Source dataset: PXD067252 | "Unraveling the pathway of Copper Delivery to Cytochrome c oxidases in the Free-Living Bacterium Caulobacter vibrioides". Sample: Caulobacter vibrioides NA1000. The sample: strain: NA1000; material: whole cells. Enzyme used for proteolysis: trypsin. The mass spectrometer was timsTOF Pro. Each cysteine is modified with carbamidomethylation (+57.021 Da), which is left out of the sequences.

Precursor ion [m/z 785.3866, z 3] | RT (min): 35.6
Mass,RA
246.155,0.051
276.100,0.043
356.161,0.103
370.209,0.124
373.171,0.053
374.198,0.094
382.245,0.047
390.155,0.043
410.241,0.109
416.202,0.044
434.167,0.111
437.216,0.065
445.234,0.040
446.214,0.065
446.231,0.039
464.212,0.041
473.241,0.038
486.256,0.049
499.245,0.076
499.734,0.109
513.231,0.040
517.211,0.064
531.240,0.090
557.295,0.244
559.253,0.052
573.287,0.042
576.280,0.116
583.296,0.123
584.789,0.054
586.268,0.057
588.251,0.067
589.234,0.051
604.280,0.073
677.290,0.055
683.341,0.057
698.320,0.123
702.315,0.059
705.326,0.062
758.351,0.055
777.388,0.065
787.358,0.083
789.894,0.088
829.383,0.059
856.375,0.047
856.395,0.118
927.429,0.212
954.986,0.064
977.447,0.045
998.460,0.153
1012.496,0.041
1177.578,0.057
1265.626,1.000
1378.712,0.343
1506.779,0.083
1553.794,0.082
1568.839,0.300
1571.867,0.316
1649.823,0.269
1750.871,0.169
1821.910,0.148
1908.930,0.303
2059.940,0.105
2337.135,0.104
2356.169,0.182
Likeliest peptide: VASGMSATAAEIPGLAASADHAEAR - very strong
Calculated monoisotopic mass: 2353.1332 Da
Error: +2.0 ppm
From protein: Enoyl-CoA hydratase/isomerase (CCNA_03180, A0A0H3CBM9)
Residues: 205-229
Observed mass: 2353.138 Da
Order not fixed by the main ion series: V1-M5, A10-E11, G14-L15, S18-A19, A22-E23, A24-R25
Peak labels: y2+ 246.155; internal-SGM 276.100; internal-TAAE 373.171; internal-PGLAA 410.241; b5+ 446.214; y4+ 446.231; y9++ 464.212; y10++ 499.734; y12-NH3++ 576.280; y5+ 583.296; y12++ 584.789; b7-H2O+ 586.268; b7+ 604.280; y6+ 698.320; b8+ 705.326; b9-H2O+ 758.351; y16++ 789.894; b10-H2O+ 829.383; y8+ 856.395; y9+ 927.429; y20++ 954.986; y10+ 998.460; prec++ 1177.578; y13+ 1265.626; y14+ 1378.712; y17+ 1649.823; y18+ 1750.871; y19+ 1821.910; b21+ 1908.930